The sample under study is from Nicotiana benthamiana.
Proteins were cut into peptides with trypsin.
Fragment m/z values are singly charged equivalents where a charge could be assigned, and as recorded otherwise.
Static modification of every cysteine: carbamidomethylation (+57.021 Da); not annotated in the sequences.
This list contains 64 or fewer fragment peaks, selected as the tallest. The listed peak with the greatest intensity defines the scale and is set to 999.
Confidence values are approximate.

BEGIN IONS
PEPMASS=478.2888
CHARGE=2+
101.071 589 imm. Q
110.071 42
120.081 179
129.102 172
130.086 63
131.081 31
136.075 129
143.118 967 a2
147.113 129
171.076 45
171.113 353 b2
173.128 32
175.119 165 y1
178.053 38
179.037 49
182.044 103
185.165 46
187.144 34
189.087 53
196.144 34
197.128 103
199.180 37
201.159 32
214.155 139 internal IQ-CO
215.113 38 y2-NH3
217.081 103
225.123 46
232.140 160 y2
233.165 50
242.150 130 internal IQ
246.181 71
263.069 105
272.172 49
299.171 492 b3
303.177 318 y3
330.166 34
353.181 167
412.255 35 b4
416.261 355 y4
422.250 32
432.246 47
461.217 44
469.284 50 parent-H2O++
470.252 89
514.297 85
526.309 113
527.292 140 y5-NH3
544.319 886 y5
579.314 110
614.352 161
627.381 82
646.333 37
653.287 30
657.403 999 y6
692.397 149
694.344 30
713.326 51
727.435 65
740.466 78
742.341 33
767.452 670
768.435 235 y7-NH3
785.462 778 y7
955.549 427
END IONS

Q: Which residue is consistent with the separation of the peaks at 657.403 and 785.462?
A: Between the peaks lies a gap of 128.059, matching glutamine (Q), for which the residue mass is 128.059.

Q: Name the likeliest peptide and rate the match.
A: GIQIQIAGR (confidence 0.99)

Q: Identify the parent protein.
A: Small ribosomal subunit protein uS3c (rps3, Q3C1L6, Nicotiana sylvestris), residues 159 to 167.

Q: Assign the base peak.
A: The annotation at m/z 657.403 is y6, which stands for the last 6 residues (IQIAGR), charge 1+.

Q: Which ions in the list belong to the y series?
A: y1, y2, y3, y4, y5, y6 and y7.

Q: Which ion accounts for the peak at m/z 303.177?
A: That's y3 at m/z 303.177, in other words the last 3 residues (AGR), charge 1+.